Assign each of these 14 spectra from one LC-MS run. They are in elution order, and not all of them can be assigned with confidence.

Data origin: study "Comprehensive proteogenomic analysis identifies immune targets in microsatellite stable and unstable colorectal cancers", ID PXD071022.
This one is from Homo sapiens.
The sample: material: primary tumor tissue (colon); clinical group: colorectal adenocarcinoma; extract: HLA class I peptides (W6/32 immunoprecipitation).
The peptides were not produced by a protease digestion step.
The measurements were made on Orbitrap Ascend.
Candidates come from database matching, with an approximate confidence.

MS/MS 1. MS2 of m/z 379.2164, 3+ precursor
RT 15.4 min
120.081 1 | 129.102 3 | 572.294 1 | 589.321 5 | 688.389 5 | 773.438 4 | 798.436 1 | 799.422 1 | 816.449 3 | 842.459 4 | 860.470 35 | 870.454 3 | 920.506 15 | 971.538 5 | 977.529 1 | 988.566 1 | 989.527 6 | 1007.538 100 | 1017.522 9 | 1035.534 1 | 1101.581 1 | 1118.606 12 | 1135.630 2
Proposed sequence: KSSQVQRRF (confidence 0.90)
PTMs: none
Ions assigned: 120.081: Imm-F; 589.321: y4-NH3; 688.389: y5-NH3; 816.449: y6-NH3; 920.506: y7; 989.527: y8-H2O; 1007.538: y8; 1135.630: precursor

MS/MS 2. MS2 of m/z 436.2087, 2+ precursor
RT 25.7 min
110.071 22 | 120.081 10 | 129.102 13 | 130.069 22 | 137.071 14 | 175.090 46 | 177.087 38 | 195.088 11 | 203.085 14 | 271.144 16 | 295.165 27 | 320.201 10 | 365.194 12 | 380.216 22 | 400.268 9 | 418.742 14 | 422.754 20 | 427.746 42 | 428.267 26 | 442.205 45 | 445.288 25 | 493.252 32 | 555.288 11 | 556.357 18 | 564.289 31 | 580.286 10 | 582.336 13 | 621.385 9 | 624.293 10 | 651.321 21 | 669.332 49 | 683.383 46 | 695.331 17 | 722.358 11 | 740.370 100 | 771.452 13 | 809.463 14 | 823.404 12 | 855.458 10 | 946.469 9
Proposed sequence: MANLHGASA (confidence 0.99)
PTMs: none
Ions assigned: 110.071: Imm-H; 175.090: a2; 177.087: y2; 195.088: int HG; 203.085: b2; 365.194: int NLH; 442.205: y5; 555.288: y6; 624.293: b6; 651.321: y7-H2O; 669.332: y7; 695.331: b7; 722.358: y8-H2O; 740.370: y8

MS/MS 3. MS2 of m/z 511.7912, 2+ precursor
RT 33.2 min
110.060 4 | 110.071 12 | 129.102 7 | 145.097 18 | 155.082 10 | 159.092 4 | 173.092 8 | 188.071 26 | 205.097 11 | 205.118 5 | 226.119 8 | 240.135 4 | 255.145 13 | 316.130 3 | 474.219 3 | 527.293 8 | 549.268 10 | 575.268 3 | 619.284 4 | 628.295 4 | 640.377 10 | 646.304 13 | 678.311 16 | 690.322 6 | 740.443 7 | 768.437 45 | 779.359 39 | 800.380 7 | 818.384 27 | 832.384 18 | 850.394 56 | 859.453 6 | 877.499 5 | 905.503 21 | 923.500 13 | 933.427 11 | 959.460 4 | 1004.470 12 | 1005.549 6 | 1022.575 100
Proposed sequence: SRPSVIQHV (confidence 0.98)
PTMs: none
Ions assigned: 110.071: Imm-H; 240.135: y4-NH3++; 255.145: y2; 527.293: b5; 640.377: b6; 740.443: a7; 768.437: b7; 877.499: a8; 905.503: b8; 1022.575: precursor

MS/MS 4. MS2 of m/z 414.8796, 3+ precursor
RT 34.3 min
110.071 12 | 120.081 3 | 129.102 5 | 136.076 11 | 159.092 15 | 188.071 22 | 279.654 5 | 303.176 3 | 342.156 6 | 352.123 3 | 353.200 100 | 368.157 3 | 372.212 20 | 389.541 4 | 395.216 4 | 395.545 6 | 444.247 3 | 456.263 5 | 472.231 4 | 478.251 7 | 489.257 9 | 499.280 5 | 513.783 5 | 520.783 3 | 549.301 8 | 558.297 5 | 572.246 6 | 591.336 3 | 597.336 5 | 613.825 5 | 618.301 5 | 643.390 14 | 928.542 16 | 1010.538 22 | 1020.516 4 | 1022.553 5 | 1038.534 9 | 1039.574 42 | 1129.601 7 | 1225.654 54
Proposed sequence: GSRKEITEHW (confidence 0.90)
PTMs: none
Ions assigned: 110.071: Imm-H; 159.092: Imm-W; 279.654: b5++; 342.156: y2; 558.297: b5; 572.246: y4; 1010.538: a9; 1020.516: b9-H2O; 1038.534: b9

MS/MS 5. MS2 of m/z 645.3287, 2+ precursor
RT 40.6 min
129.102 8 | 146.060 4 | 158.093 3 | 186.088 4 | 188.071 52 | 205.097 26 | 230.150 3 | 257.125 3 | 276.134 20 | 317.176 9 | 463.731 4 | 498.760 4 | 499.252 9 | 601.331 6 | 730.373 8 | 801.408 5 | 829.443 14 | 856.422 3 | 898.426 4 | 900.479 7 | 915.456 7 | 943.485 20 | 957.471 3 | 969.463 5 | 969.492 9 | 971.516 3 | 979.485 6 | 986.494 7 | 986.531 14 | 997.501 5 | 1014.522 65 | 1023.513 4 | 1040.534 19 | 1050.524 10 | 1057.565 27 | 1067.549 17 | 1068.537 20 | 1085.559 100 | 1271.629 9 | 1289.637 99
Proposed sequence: KTKQDEVNAAW (confidence 0.99)
PTMs: none
Ions assigned: 158.093: int NA-CO; 186.088: int NA; 205.097: y1; 230.150: b2; 257.125: int NAA; 276.134: y2; 463.731: b8-NH3++; 498.760: b9-H2O++; 499.252: b9-NH3++; 601.331: b5; 730.373: b6; 829.443: b7; 943.485: b8; 986.531: a9; 997.501: b9-NH3; 1014.522: b9; 1057.565: a10; 1067.549: b10-H2O; 1068.537: b10-NH3; 1085.559: b10

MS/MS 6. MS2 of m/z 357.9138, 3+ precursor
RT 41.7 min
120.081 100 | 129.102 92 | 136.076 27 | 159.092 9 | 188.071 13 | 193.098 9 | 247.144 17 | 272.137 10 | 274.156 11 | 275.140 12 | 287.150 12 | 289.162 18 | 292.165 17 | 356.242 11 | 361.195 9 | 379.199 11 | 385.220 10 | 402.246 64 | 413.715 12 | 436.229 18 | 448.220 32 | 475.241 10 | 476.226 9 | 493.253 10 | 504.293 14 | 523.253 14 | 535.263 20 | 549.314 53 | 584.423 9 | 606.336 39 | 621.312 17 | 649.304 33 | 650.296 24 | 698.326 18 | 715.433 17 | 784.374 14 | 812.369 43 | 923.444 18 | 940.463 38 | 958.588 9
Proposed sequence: KINKKLKSI (confidence 0.60)
Ions assigned: none
Further peaks fit a co-eluting peptide: KYSSGFRNI, 3+, precursor 357.86. Ions: 292.165: b2; 379.199: b3; 402.246: y3; 523.253: b5; 549.314: y4; 606.336: y5; 940.463: b8

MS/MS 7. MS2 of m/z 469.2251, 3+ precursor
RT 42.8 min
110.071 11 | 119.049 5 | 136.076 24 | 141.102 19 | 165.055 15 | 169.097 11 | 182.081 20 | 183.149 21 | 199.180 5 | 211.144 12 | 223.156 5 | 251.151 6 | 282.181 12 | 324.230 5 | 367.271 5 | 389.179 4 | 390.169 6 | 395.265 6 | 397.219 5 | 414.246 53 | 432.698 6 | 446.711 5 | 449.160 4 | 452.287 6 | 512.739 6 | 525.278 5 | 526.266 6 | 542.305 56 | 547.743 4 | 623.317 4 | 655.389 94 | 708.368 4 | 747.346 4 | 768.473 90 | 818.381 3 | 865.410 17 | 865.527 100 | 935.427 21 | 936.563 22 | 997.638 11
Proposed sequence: HIDKVDSNDSLY (confidence 0.90)
PTMs: none
Ions assigned: 110.071: Imm-H; 136.076: Imm-Y; 182.081: y1; 223.156: a2; 251.151: b2; 446.711: b8-NH3++; 512.739: b9++; 547.743: b10-NH3++; 708.368: b6

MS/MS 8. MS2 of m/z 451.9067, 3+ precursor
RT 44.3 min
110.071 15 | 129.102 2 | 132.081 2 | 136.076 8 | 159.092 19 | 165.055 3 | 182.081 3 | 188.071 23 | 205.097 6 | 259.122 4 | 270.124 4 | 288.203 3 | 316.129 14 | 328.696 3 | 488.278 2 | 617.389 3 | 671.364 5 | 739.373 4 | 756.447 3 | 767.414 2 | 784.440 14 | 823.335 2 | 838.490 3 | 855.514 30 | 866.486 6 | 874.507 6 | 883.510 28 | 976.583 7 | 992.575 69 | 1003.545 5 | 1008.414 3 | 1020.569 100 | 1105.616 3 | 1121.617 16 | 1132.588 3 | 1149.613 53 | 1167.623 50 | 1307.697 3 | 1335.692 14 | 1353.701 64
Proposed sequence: RTRLEQVHEW (confidence 0.99)
PTMs: none
Ions assigned: 110.071: Imm-H; 159.092: Imm-W; 205.097: y1; 316.129: y2-H2O; 328.696: b5++; 756.447: a6; 767.414: b6-NH3; 784.440: b6; 855.514: a7; 866.486: b7-NH3; 883.510: b7; 992.575: a8; 1003.545: b8-NH3; 1020.569: b8; 1121.617: a9; 1132.588: b9-NH3; 1149.613: b9; 1353.701: precursor

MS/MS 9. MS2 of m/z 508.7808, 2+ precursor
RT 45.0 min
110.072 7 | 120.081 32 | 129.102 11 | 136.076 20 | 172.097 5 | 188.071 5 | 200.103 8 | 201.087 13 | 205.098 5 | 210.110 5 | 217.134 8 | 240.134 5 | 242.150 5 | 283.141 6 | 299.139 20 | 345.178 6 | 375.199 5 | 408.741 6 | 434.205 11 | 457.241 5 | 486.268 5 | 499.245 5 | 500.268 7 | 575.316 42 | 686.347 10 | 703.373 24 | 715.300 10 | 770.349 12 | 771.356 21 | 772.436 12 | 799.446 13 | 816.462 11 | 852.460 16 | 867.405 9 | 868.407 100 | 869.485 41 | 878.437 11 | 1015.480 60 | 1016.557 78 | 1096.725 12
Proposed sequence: FPNALQKQA (confidence 0.90)
PTMs: none
Ions assigned: 120.081: Imm-F; 200.103: y2-H2O; 201.087: y2-NH3; 217.134: a2; 283.141: int PNA; 457.241: y4-NH3; 500.268: precursor-NH3++; 772.436: y7; 799.446: b7; 852.460: y8-NH3; 869.485: y8; 1016.557: precursor

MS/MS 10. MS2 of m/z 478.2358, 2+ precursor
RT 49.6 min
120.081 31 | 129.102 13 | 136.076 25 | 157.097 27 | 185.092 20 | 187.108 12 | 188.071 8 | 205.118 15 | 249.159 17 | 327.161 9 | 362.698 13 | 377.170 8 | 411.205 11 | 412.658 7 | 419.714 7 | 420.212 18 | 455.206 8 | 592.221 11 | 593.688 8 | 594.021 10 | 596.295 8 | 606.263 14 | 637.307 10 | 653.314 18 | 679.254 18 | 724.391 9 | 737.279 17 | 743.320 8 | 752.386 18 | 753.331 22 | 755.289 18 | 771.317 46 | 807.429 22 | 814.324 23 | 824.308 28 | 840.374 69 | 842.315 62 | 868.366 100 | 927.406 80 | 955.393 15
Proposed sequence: DPANAHFIA (confidence 0.80)
Ions assigned: 120.081: Imm-F; 185.092: a2; 377.170: b7++; 606.263: b6; 753.331: b7

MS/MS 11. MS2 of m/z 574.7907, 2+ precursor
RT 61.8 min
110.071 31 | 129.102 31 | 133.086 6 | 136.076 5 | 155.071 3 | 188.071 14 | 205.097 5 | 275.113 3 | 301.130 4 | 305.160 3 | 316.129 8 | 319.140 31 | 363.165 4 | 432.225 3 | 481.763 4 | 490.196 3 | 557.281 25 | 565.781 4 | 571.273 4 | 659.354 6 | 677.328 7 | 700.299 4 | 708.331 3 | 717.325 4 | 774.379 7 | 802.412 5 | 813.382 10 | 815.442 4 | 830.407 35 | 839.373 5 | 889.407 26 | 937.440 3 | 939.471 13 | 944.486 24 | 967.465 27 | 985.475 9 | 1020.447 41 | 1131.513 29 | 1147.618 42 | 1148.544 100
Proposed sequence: KSLYHSVEW (confidence 0.90)
PTMs: none
Ions assigned: 110.071: Imm-H; 136.076: Imm-Y; 205.097: y1; 316.129: y2-H2O; 565.781: precursor-H2O++; 815.442: b7; 944.486: b8
Further peaks fit a co-eluting peptide: KMDDLNLHY, 2+, precursor 574.77. Ions: 319.140: y2; 432.225: y3; 490.196: b4; 659.354: y5; 717.325: b6; 774.379: y6; 830.407: b7; 889.407: y7; 967.465: b8; 1020.447: y8

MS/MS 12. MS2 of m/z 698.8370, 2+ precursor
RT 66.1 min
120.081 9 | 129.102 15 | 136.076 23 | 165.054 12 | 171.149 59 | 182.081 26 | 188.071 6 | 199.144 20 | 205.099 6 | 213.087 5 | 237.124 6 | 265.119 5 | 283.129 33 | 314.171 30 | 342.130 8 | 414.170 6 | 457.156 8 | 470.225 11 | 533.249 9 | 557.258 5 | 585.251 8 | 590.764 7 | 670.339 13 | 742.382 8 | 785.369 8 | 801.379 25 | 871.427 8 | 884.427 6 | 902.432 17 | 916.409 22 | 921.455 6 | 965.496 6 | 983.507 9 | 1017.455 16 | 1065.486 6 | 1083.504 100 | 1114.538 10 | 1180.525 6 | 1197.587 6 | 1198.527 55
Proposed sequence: VVDPDEKSIMTY (confidence 0.99)
PTMs: none
Ions assigned: 136.076: Imm-Y; 171.149: a2; 182.081: y1; 199.144: b2; 213.087: int DP; 265.119: y2-H2O; 283.129: y2; 314.171: b3; 342.130: int PDE; 414.170: y3; 457.156: int DPDE; 470.225: int PDEK; 533.249: y9-H2O++; 557.258: int PDEKS; 590.764: y10-H2O++; 670.339: int PDEKSI; 742.382: y6; 871.427: y7; 965.496: b9-H2O; 983.507: b9; 1065.486: y9-H2O; 1083.504: y9; 1114.538: b10; 1180.525: y10-H2O; 1197.587: b11-H2O; 1198.527: y10

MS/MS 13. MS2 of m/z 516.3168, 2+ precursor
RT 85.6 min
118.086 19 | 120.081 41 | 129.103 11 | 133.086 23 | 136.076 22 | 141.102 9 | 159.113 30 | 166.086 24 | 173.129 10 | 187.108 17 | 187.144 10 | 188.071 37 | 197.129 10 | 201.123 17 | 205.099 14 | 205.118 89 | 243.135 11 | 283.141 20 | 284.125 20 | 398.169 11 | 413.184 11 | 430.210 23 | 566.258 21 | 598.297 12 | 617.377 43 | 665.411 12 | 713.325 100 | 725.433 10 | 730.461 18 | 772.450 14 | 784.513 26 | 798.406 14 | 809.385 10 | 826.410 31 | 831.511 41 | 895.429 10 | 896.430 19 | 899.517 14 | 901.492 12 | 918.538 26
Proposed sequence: LSTLVRPVF (confidence 0.99)
PTMs: none
Ions assigned: 120.081: Imm-F; 166.086: y1; 173.129: a2; 201.123: b2; 617.377: y5; 730.461: y6; 831.511: y7; 918.538: y8

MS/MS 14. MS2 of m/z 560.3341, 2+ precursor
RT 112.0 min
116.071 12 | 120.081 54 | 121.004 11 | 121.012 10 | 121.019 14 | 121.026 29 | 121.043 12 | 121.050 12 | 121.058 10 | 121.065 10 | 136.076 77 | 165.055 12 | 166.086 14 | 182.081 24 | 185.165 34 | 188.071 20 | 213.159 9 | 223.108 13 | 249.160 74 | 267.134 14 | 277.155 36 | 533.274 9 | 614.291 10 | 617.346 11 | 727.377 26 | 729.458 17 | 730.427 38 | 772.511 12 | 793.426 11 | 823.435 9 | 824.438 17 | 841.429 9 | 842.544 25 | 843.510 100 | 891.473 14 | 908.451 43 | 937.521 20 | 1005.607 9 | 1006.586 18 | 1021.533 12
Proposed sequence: LYLIRIPTM (confidence 0.99)
PTMs: none
Ions assigned: 136.076: Imm-Y; 249.160: a2; 277.155: b2; 617.346: y5; 730.427: y6; 772.511: b6; 843.510: y7; 1006.586: y8